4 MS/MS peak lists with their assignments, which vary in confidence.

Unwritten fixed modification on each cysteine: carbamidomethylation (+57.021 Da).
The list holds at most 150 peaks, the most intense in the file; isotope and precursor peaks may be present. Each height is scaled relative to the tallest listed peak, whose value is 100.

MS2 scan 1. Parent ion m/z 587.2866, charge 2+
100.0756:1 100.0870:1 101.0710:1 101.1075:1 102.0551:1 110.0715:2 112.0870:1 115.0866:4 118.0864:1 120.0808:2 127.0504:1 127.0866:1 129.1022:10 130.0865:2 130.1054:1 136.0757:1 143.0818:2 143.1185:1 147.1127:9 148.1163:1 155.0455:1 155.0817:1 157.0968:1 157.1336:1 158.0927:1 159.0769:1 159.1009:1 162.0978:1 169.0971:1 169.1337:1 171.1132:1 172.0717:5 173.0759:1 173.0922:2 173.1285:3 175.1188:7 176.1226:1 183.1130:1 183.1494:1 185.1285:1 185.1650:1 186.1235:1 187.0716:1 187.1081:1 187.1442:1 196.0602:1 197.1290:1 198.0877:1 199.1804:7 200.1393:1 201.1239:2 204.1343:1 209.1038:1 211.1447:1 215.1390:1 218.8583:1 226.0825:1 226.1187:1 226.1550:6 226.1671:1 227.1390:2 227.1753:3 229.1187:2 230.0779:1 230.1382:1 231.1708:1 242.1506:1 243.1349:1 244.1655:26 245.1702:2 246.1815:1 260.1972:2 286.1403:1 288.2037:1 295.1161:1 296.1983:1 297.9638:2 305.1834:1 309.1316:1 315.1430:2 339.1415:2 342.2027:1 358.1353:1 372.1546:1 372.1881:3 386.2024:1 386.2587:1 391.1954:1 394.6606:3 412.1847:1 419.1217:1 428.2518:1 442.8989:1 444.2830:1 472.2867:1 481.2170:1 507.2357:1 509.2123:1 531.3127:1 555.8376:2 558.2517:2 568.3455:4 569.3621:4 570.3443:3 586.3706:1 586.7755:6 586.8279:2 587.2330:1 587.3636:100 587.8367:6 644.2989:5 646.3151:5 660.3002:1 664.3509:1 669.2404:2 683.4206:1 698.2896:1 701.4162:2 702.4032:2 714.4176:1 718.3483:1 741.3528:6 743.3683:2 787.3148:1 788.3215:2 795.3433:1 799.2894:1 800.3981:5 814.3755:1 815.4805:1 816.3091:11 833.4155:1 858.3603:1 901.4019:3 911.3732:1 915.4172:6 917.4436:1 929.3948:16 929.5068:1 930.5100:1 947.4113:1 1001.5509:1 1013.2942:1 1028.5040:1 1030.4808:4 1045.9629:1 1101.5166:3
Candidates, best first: {"AANDHCFIPK as its M+1 isotope": "high, 90%"}
Identified fragments: y(2) (244.1655), b(8) (929.3948), b(7) (816.3091), y(1)-H2O (129.1022), y(1) (147.1127), y(2)-H2O (226.1550), y(8) (1030.4808), a(2) (115.0866), a(8) (901.4019), y(9) (1101.5166), y(2) M+1 (245.1702), b(2) (143.0818), imm H (110.0715), b(6) (669.2404), a(7) (788.3215), y(1)-NH3 (130.0865), y(2)-NH3 (227.1390), imm F (120.0808), internal HCFI (558.2517), a(5) (481.2170), y(8)-NH3++ (507.2357), b(5) (509.2123), y(5) (664.3509), b(7)-NH3 (799.2894), y(1) M+1 (148.1163), b(4) (372.1546), y(1)-H2O M+1 (130.1054), imm K (101.1075), b(8)-H2O (911.3732)

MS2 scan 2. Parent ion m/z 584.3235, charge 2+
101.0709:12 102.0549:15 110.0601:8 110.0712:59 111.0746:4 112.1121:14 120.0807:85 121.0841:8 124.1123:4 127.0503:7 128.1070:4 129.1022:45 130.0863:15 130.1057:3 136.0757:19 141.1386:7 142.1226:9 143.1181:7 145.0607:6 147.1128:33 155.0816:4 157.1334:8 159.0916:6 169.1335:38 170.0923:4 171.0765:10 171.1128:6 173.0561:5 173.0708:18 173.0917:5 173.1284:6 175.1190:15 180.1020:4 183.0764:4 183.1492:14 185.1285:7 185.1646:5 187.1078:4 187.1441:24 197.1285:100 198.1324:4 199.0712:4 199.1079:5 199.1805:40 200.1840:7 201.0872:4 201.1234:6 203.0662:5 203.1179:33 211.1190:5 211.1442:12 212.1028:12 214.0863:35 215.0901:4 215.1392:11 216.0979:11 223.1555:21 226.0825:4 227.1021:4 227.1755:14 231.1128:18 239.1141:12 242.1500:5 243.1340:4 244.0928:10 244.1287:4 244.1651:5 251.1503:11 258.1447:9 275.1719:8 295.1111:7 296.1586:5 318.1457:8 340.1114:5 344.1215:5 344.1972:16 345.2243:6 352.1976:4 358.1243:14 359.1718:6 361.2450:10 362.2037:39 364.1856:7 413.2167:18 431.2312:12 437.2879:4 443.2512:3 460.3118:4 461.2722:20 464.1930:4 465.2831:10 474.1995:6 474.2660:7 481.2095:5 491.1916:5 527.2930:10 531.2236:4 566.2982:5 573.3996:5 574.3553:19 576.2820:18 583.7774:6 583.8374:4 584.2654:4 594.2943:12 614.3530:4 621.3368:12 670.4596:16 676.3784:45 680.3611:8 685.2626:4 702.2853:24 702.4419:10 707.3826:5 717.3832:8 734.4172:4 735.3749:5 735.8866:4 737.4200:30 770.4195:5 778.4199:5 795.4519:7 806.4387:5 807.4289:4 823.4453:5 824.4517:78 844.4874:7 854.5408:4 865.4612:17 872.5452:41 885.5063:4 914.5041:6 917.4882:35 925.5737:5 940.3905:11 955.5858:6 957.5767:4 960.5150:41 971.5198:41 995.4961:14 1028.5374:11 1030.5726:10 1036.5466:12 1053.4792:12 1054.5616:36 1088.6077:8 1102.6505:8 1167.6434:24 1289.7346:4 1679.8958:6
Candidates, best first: {"(+26)-IGFSYLVSQK": "moderate, 70%"}
Identified fragments: b(2) (197.1285), imm F (120.0807), y(7) (824.4517), y(1)-H2O (129.1022), y(8) (971.5198), y(3) (362.2037), a(2) (169.1335), y(1) (147.1128), y(6) (737.4200), parent (1167.6434), y(4) (461.2722), y(5) (574.3553), imm Y (136.0757), b(4)-H2O (413.2167), b(5)-H2O (576.2820), b(3) (344.1972), y(1)-NH3 (130.0863), a(1) (112.1121), b(4) (431.2312), b(5) (594.2943), imm Q (101.0709), y(9) (1028.5374), y(2)-NH3 (258.1447), y(2) (275.1719), imm F M+1 (121.0841), internal SYL (364.1856), b(6) (707.3826), a(5) (566.2982), b(7) (806.4387), b(2) M+1 (198.1324), y(7)-NH3 (807.4289), y(1)-H2O M+1 (130.1057)

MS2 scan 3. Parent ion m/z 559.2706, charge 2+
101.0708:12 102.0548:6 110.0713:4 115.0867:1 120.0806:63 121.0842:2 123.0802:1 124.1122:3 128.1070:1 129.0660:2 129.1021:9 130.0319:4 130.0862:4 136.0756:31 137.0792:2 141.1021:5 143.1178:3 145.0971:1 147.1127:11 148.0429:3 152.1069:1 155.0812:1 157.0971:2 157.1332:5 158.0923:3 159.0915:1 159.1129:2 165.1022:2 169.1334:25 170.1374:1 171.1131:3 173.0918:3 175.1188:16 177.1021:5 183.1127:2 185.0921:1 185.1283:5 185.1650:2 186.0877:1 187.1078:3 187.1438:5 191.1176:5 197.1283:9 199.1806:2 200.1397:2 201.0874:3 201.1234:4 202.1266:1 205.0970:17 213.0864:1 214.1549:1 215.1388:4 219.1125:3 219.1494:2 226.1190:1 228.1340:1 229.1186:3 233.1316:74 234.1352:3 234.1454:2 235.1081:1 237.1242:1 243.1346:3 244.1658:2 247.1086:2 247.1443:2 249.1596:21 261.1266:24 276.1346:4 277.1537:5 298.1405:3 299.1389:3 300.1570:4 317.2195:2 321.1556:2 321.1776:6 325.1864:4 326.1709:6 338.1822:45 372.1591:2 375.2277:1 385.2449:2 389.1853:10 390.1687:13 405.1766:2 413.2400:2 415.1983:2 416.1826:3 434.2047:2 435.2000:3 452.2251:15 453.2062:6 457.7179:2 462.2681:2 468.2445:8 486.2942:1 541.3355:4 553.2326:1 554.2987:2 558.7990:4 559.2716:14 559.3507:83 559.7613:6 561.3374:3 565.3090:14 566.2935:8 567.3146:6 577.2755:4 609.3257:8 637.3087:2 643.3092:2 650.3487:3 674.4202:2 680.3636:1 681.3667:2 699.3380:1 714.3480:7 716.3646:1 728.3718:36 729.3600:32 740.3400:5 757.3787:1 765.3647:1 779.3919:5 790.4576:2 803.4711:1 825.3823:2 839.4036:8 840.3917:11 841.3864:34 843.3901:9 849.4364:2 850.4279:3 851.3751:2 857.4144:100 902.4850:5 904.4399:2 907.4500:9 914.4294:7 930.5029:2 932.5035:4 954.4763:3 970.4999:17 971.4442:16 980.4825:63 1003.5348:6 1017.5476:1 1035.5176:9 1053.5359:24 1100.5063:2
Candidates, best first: {"M(ox)LQ(deam)YINYR": "very high, 98%"}
Identified fragments: y(6) (857.4144), a(2) (233.1316), y(2) (338.1822), y(5) (728.3718), imm Y (136.0756), b(2) (261.1266), y(7) (970.4999), y(1) (175.1188), y(3) (452.2251), y(4) (565.3090), parent++ (559.2716), b(3) (390.1687), y(6)-NH3 (840.3917), b(2)-CH4SO (197.1283), b(3)-CH4SO (326.1709), y(3)-NH3 (435.2000), a(2) M+1 (234.1352), y(1)-NH3 (158.0923), imm Y M+1 (137.0792), b(3)-H2O (372.1591), y(2)-NH3 (321.1556), b(6)-CH4SO (716.3646), b(4) (553.2326)

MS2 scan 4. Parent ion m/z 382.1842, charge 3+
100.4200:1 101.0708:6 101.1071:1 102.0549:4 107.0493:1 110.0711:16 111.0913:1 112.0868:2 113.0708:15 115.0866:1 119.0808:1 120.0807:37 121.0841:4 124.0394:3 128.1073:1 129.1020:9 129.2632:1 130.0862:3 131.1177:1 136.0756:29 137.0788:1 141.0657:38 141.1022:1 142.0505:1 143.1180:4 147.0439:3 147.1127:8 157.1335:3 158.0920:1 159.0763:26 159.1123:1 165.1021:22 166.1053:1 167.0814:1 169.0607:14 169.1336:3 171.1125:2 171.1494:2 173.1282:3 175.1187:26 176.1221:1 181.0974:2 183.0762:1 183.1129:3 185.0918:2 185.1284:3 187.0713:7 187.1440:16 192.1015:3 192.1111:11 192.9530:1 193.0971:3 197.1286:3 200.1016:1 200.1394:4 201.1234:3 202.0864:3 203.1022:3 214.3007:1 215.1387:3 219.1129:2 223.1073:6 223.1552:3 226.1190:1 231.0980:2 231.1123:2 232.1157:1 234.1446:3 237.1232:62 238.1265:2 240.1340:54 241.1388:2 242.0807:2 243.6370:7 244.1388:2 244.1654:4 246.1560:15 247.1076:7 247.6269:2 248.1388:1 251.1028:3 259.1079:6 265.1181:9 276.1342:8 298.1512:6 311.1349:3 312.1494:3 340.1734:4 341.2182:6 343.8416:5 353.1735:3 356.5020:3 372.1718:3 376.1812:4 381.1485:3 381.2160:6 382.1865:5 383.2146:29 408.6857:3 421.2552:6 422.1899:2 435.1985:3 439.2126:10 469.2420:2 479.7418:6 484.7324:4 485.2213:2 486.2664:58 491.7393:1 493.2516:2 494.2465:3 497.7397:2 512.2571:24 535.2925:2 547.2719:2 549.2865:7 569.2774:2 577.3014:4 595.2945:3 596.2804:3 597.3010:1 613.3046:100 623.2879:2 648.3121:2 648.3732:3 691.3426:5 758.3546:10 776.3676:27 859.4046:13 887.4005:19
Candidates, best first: unknown

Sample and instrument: Sample species: Nicotiana benthamiana. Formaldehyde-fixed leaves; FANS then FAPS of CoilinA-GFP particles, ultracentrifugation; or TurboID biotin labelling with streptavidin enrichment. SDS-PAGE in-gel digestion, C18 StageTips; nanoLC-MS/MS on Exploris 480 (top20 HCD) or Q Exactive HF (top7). Digestion of the proteins employed trypsin. Fragments with a clear isotope pattern were recalculated as singly charged ions.